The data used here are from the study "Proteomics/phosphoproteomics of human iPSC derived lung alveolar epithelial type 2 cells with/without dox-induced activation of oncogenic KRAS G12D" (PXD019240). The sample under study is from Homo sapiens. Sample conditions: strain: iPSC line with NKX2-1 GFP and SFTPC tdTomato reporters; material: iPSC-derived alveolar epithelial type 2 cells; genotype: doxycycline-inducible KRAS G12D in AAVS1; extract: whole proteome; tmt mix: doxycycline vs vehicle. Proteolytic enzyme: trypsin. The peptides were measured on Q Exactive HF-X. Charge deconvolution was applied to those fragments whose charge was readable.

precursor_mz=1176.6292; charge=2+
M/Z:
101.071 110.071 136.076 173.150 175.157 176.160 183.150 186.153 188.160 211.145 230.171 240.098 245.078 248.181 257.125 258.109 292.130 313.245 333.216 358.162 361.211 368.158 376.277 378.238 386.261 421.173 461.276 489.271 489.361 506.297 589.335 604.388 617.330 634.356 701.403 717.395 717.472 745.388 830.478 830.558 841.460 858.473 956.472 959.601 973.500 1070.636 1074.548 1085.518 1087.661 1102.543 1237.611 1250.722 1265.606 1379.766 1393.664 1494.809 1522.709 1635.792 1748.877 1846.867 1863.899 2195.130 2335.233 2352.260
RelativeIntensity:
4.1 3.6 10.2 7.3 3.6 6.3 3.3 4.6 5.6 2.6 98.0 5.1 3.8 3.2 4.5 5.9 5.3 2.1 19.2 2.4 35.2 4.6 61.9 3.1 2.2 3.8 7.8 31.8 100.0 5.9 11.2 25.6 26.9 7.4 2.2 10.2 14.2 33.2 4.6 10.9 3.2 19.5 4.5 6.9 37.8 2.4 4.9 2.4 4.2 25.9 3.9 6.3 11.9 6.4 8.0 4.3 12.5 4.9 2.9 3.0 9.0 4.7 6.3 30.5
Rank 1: (+229.16)-MQQQLDEYQELLDIK(+229.16)
Confidence: 0.99
Modifications: a TMT 6/10/11-plex tag on the N-terminus and a TMT 6/10/11-plex tag on K15 | Chemical formula: C98[13C]8H172N22[15N]2O33S | Monoisotopic mass: 2351.2448 Da | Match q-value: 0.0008 | Protein: Prelamin-A/C (LMNA, P02545) | Protein positions: 352-366
Marked peaks:
- 101.071: imm. Q
- 136.076: imm. Y
- 230.171: whole tag
- 240.098: int(QE-H2O)
- 245.078: int(DE)
- 257.125: int(QQ)
- 258.109: int(QE)
- 292.130: int(YQ)
- 333.216: a1
- 358.162: int(LDE)
- 361.211: b1
- 376.277: y1
- 421.173: int(EYQ)
- 461.276: a2
- 489.271: b2
- 489.361: y2
- 589.335: a3
- 604.388: y3
- 617.330: b3
- 717.395: a4
- 717.472: y4
- 745.388: b4
- 830.478: a5
- 830.558: y5
- 858.473: b5
- 956.472: b6-NH3
- 959.601: y6
- 973.500: b6
- 1070.636: y7-NH3
- 1074.548: a7
- 1085.518: b7-NH3
- 1087.661: y7
- 1102.543: b7
- 1237.611: a8
- 1250.722: y8
- 1265.606: b8
- 1379.766: y9
- 1393.664: b9
- 1522.709: b10
- 1635.792: b11
- 1748.877: b12
- 1846.867: b13-NH3
- 1863.899: b13
- 2352.260: precursor